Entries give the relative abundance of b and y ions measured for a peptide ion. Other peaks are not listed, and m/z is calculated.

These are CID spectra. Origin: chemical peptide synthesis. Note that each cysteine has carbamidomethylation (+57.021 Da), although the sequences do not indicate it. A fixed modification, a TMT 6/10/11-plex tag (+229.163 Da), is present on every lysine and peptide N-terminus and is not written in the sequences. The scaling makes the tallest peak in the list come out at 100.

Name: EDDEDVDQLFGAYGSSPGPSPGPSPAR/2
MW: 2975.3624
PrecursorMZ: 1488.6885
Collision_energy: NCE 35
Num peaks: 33
474.240 11 b2
527.294 3 y5
584.315 1 y6
589.267 34 b3
681.368 12 y7
707.341 3 y15²⁺
718.309 10 b4
768.400 1 y8
833.336 61 b5
865.453 8 y9
922.474 7 y10
932.405 16 b6
1019.527 56 y11
1047.432 100 b7
1106.559 18 y12
1175.490 34 b8
1193.591 13 y13
1194.559 5 y24²⁺
1250.612 44 y14
1252.072 18 y25²⁺
1288.574 32 b9
1413.676 35 y15
1435.643 30 b10
1492.664 6 b11
1541.734 48 y17
1563.701 22 b12
1688.803 39 y18
1726.765 17 b13
1783.786 8 b14
1801.887 18 y19
1870.818 5 b15
1929.945 53 y20
1957.850 9 b16

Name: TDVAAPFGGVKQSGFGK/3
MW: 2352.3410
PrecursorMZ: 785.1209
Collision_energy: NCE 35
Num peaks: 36
331.218 6 b1
376.276 4 y1
433.297 11 y2
446.245 69 b2
545.313 30 b3
580.366 8 y3
605.371 20 y7²⁺
616.350 41 b4
637.387 16 y4
654.906 7 y8²⁺
683.416 16 y9²⁺
687.387 65 b5
711.927 19 y10²⁺
724.419 22 y5
751.443 21 b11²⁺
815.472 25 b12²⁺
833.988 100 y12²⁺
852.478 15 y6
858.988 13 b13²⁺
869.506 31 y13²⁺
887.499 8 b14²⁺
905.025 66 y14²⁺
931.509 7 b7
954.559 61 y15²⁺
961.033 16 b15²⁺
988.530 5 b8
989.544 9 b16²⁺
1012.073 27 y16²⁺
1045.552 7 b9
1144.620 6 b10
1209.736 9 y7
1308.804 1 y8
1365.825 2 y9
1422.847 3 y10
1666.968 5 y12
1738.005 1 y13

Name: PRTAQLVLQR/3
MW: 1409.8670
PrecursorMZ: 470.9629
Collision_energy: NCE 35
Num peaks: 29
175.119 17 y1
208.634 1 y3²⁺
242.166 10 b2²⁺
292.690 5 b3²⁺
303.178 6 y2
314.711 2 y5²⁺
327.223 1 b1
328.208 5 b4²⁺
378.740 9 y6²⁺
392.237 17 b5²⁺
414.259 2 y7²⁺
416.262 32 y3
448.779 44 b6²⁺
464.782 30 y8²⁺
498.314 62 b7²⁺
515.330 27 y4
542.833 1 y9²⁺
554.856 50 b8²⁺
584.372 4 b3
618.885 43 b9²⁺
628.414 100 y5
655.409 2 b4
756.473 6 y6
783.467 6 b5
827.510 4 y7
896.552 5 b6
928.557 2 y8
995.620 6 b7
1108.704 2 b8

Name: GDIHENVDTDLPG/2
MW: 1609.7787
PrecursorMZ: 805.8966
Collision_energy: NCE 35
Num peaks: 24
286.176 1 y3
402.219 4 b2
448.227 2 b6²⁺
497.761 7 b7²⁺
515.303 3 b3
548.749 2 y10²⁺
555.275 7 b8²⁺
605.291 3 y11²⁺
605.799 4 b9²⁺
652.362 5 b4
662.804 100 y12²⁺
716.346 2 y7
719.854 93 b11²⁺
768.381 8 b12²⁺
781.404 6 b5
830.389 1 y8
895.447 2 b6
994.516 5 b7
1096.491 1 y10
1109.542 3 b8
1209.575 1 y11
1210.590 1 b9
1325.617 4 b10
1438.701 9 b11

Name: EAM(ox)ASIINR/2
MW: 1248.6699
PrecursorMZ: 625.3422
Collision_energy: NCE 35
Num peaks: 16
175.119 3 y1
289.162 12 y2
359.213 100 b1
402.246 28 y3
430.250 47 b2
515.330 16 y4
577.285 38 b3
602.362 38 y5
648.322 16 b4
673.399 44 y6
735.354 31 b5
820.435 25 y7
848.439 88 b6
891.472 69 y8
961.523 59 b7
1075.566 59 b8

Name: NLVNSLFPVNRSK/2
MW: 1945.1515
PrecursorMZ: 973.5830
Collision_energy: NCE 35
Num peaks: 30
344.213 12 b1
376.276 13 y1
457.297 25 b2
463.308 6 y2
556.366 24 b3
619.409 5 y3
638.882 2 y9²⁺
670.409 18 b4
695.904 3 y10²⁺
733.452 7 y4
742.433 8 b11²⁺
745.438 5 y11²⁺
757.441 19 b5
785.949 6 b12²⁺
801.980 9 y12²⁺
832.520 7 y5
870.525 34 b6
929.573 100 y6
1017.593 47 b7
1076.641 34 y7
1114.646 1 b8
1189.725 14 y8
1213.714 5 b9
1276.757 20 y9
1327.757 3 b10
1390.800 42 y10
1483.858 6 b11
1489.869 19 y11
1570.890 7 b12
1602.953 7 y12

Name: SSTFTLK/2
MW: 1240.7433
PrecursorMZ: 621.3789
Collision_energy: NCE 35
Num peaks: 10
376.276 5 y1
489.360 2 y2
505.282 1 b3
590.407 100 y3
652.350 1 b4
737.476 2 y4
753.398 1 b5
838.524 1 y5
866.482 3 b6
925.556 1 y6

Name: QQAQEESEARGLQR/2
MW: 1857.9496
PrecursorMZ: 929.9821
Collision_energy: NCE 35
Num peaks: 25
358.229 19 b1
458.752 5 y8²⁺
473.283 43 y4
486.287 29 b2
557.324 19 b3
685.383 33 b4
687.342 10 y12²⁺
693.844 14 b10²⁺
700.421 86 y6
751.371 10 y13²⁺
778.897 10 b12²⁺
814.426 90 b5
829.464 10 y7
842.926 48 b13²⁺
916.496 43 y8
943.468 71 b6
1030.500 14 b7
1045.538 38 y9
1159.543 100 b8
1174.581 5 y10
1230.580 10 b9
1373.677 5 y12
1386.681 33 b10
1556.787 5 b12
1684.845 48 b13

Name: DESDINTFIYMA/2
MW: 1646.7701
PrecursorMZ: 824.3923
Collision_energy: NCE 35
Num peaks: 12
384.159 33 y3
497.243 14 y4
644.311 10 y5
676.299 5 b4
745.359 10 y6
789.383 24 b5
859.402 5 y7
903.426 10 b6
1004.473 19 b7
1151.542 43 b8
1264.626 100 b9
1427.689 29 b10